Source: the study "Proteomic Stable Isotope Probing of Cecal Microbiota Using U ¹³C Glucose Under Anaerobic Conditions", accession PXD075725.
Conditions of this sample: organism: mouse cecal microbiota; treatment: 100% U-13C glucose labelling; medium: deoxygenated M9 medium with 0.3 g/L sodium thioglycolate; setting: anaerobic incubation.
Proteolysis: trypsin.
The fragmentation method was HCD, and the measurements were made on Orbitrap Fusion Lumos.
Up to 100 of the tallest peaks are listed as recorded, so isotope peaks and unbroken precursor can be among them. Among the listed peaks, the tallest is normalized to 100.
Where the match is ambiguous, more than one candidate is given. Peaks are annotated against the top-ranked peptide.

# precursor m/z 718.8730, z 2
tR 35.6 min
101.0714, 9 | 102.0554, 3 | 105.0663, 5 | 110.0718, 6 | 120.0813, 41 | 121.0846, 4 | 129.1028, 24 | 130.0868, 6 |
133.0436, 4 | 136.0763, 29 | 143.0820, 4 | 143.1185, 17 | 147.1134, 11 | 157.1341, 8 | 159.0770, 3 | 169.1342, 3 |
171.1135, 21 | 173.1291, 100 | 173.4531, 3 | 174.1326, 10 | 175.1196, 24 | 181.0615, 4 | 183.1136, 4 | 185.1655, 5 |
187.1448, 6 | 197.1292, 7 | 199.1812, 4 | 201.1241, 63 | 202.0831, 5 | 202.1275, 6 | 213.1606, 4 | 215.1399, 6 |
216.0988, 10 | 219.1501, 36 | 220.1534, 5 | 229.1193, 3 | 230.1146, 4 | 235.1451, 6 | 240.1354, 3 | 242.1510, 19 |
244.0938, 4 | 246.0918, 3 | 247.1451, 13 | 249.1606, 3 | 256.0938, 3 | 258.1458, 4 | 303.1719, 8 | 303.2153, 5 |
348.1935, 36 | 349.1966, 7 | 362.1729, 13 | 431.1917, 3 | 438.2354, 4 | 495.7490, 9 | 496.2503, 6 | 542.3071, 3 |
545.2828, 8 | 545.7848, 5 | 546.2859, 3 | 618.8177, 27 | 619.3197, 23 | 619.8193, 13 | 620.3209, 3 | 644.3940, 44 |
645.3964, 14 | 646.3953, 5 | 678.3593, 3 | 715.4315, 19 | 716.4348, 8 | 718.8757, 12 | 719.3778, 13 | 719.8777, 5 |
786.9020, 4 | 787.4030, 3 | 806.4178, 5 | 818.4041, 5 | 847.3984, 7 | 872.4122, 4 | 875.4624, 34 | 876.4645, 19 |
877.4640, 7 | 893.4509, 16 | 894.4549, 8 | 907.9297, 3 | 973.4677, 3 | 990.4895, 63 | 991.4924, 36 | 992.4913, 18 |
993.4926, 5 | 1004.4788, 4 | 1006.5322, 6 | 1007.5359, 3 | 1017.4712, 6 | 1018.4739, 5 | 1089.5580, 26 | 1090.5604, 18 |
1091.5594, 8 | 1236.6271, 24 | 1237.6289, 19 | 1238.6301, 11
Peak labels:
175.12	y1 +R
303.22	y2 +K
644.39	y5 +PML
715.43	y6 +A
875.46	y7 +C[Carbamidomethyl]
438.24	y7^2
990.49	y8 +D
495.75	y8^2
1089.56	y9 +V
545.28	y9^2
1236.63	y10 +F
618.82	y10^2
201.12	b2 +TV
348.19	b3 +F
973.47	y8-17
183.11	b2-18
173.13	a2
718.88	precursor^2
219.15	internal VF-28
247.15	internal VF
362.17	internal FVD
120.08	F immonium
133.04	C(cam) immonium
121.08	F immonium+i
174.13	a2+i
202.13	b2+i
220.15	internal VF-28+i
349.20	b3+i
496.25	y8^2+i
545.78	y9^2+i
546.29	y9^2+2i
619.32	y10^2+i
619.82	y10^2+2i
620.32	y10^2+3i
645.40	y5+i
646.40	y5+2i
716.43	y6+i
719.38	precursor^2+i
719.88	precursor^2+2i
876.46	y7+i
877.46	y7+2i
991.49	y8+i
992.49	y8+2i
993.49	y8+3i
1090.56	y9+i
1091.56	y9+2i
1237.63	y10+i
1238.63	y10+2i
Leading candidate: TVFVDC[Carbamidomethyl]APMLKR - confident
Precursor mass error: -0.1 ppm; Explained intensity: 71%; Neutral mass: 1435.731 Da; Order taken from the database: T1-V2, P8-L10